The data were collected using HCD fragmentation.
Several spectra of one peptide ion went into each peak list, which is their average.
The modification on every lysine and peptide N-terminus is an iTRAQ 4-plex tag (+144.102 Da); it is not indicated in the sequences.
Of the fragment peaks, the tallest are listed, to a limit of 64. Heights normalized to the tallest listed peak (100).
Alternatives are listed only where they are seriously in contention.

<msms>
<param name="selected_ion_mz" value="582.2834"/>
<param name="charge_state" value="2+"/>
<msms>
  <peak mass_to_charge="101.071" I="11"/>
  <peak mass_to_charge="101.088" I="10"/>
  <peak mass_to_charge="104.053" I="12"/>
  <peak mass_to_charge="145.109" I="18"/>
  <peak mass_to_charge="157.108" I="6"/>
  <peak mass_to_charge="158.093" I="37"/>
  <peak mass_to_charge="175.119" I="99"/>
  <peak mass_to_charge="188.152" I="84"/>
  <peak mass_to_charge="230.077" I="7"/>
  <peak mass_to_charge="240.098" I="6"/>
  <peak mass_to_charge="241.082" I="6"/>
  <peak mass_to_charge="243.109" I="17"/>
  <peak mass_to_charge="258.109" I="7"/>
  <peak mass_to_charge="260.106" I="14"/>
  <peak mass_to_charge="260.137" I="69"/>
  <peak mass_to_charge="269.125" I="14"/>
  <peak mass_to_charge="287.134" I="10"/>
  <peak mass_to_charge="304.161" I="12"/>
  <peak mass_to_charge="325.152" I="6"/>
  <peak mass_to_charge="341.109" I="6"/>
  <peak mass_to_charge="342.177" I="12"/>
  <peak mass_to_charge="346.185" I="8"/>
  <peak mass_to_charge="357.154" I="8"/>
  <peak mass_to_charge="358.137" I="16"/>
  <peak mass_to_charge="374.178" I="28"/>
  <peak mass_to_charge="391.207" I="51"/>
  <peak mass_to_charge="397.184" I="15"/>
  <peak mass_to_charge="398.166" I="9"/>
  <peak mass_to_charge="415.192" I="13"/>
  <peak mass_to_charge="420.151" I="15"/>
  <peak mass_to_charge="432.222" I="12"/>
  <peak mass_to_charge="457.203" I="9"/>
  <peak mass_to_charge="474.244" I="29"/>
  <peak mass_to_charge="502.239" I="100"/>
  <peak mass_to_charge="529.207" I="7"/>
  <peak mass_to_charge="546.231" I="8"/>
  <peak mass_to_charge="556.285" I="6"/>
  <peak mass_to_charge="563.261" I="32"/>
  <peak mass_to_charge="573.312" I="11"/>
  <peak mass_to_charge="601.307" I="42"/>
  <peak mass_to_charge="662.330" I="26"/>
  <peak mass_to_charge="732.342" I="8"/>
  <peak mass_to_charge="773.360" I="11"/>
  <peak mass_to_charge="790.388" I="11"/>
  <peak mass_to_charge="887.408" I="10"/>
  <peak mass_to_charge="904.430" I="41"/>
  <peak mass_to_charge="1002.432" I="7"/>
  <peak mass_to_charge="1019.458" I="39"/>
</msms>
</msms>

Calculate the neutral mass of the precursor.
The neutral mass is 1162.552 Da, from (m/z − 1.00728) × 2.

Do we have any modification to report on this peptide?
No modification to report.

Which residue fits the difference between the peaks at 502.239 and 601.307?
With a residue mass of 99.068, valine (V) matches the gap of 99.068.

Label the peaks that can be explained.
b3	502.24
y1	175.12
b1	260.14
b4	601.31
y7	904.43
y1-NH3	158.09
y4	563.26
a3	474.24
b2	374.18
y5	662.33
cleaved tag	145.11
NQ internal	243.11
MQ internal	260.11
y3-NH3	415.19
NQV internal	342.18
Imm-M	104.05
y3	432.22
y2	304.16
y6-NH3	773.36
y6	790.39
a4	573.31
Imm-Q	101.07
y7-NH3	887.41
y2-NH3	287.13
y4-NH3	546.23
b2-NH3	357.15
b5	732.34
a2	346.19
QE internal	258.11
QE-H2O internal	240.10
y1-H2O	157.11

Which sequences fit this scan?
DNQVMQER
Est. probability: 99%

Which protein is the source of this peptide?
Putative elongation factor TypA-like SVR3, chloroplastic (SVR3, F4K410), residues 111 to 118.